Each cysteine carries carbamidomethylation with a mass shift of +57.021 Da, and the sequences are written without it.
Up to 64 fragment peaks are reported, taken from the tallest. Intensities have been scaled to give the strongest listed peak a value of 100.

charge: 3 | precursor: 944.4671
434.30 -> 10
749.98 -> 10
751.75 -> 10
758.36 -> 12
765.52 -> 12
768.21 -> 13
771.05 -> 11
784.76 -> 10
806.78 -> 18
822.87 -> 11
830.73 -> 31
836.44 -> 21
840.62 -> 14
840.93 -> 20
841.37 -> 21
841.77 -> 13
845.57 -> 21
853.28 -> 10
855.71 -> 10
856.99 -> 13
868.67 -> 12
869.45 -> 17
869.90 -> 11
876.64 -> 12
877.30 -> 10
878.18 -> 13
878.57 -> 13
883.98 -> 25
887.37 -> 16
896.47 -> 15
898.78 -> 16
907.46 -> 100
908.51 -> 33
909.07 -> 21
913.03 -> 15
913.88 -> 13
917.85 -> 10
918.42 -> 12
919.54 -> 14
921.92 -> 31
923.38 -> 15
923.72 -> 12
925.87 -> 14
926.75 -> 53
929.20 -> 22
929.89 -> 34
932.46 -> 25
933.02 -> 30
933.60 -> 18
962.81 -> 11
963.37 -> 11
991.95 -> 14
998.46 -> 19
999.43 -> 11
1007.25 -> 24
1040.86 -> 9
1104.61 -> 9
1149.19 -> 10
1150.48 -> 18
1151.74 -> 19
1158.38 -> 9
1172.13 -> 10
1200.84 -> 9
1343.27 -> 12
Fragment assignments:
- 434.30: y4
- 784.76: b15^2+
- 836.44: y7
- 840.93: b16^2+
- 869.45: b17^2+
- 907.46: y8
- 908.51: y8 M+1
- 913.03: b18^2+
- 929.89: y17^2+
- 962.81: b19^2+
- 1150.48: y11
Ranking:
1. DSEADPSSALRPVEIIGSVACIESAEK via the M+1 peak (doubtful, 35%)
Precursor neutral mass: 2830.379 Da (M+1 peak)

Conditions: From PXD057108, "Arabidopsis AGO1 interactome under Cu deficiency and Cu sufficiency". Organism of origin: Arabidopsis thaliana. The sample: strain: Col-0; material: seedlings; time: 12 days growth; extract: Strep-Tactin affinity purification of TST-AGO1 complexes. Proteins were digested with trypsin. Spectra from Orbitrap Fusion, fragmentation method CID. Expect fragment mass errors of up to 0.5 m/z.